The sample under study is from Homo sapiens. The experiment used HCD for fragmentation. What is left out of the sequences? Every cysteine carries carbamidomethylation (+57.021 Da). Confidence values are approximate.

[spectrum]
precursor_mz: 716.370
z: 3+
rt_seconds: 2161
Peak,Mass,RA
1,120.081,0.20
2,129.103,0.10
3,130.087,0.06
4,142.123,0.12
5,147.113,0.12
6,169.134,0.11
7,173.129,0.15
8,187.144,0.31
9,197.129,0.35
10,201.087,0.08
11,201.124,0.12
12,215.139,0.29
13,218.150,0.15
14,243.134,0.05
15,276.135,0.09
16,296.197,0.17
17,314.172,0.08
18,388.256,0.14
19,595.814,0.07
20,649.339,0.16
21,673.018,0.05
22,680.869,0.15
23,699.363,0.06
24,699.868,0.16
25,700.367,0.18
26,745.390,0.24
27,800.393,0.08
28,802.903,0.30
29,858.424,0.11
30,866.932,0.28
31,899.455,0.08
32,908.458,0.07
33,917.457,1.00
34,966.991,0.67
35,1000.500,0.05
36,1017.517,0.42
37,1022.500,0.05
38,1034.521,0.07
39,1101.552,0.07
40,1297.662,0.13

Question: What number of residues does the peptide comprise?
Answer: 20 amino acid residues.

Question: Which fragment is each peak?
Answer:
129.103  y(1)-H2O
130.087  y(1)-NH3
147.113  y(1)
187.144  a(2)
197.129  b(2)-H2O
201.124  y(2)-NH3
215.139  b(2)
218.150  y(2)
296.197  b(3)-H2O
388.256  y(4)
595.814  y(11) 2+
649.339  b(12) 2+
680.869  y(13) 2+
699.868  b(13) 2+
700.367  b(13) 2+ 13C
745.390  y(14) 2+
802.903  y(15) 2+
858.424  y(16)-NH3 2+
866.932  y(16) 2+
908.458  y(17)-H2O 2+
917.457  y(17) 2+
966.991  y(18) 2+
1017.517  y(19) 2+
1034.521  y(10)

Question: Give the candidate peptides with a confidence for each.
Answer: ITVTQDEGIRPSTTMEGLAK, 99%

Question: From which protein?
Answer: 3-ketoacyl-CoA thiolase, peroxisomal (ACAA1, P09110), residues 240 to 259.

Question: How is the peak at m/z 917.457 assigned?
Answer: That's y(17) 2+ at m/z 917.457, in other words the last 17 residues (TQDEGIRPSTTMEGLAK), charge 2+.